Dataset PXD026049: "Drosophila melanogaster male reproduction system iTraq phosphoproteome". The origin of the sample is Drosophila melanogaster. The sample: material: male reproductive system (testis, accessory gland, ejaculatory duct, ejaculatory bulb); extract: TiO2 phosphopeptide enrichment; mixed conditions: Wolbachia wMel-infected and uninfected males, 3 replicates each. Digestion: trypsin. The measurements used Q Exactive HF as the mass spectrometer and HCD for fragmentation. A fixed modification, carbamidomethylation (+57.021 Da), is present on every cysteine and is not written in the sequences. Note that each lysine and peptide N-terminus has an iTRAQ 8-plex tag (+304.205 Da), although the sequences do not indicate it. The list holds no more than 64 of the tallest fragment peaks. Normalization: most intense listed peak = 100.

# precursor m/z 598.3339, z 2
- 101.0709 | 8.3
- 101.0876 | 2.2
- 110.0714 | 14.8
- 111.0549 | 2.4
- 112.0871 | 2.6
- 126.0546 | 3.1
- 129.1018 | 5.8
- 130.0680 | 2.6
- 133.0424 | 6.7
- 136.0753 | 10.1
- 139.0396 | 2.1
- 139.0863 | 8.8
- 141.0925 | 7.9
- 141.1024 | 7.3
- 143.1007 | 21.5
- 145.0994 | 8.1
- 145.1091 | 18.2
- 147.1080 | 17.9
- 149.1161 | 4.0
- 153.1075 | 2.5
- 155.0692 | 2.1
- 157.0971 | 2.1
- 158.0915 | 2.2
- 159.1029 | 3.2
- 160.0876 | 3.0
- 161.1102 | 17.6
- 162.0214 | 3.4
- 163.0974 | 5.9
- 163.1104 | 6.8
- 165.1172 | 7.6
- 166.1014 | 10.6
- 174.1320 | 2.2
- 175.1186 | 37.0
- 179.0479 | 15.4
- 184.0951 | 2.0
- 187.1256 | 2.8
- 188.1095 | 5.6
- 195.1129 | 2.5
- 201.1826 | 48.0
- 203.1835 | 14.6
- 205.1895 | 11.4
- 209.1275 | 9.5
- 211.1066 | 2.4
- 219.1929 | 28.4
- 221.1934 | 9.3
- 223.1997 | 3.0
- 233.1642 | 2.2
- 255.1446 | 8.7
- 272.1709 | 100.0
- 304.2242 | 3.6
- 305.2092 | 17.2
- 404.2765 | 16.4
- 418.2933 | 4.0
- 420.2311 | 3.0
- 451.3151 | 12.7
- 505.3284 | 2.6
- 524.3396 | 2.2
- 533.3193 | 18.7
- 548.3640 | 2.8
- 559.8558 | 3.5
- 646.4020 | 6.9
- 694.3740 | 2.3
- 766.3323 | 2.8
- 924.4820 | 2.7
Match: VELYDPR
ID confidence: good
Mods: only the fixed ones; Chemical formula: C47[13C]7H86N13[15N]O16; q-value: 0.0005
Peak annotations:
272.1709,y_2
175.1186,y_1
533.3193,b_2
305.2092,cleaved tag
404.2765,b_1
136.0753,Imm-Y
255.1446,y_2-NH3
646.4020,b_3
924.4820,b_5
112.0871,Imm-R-NH3
505.3284,a_2
158.0915,y_1-NH3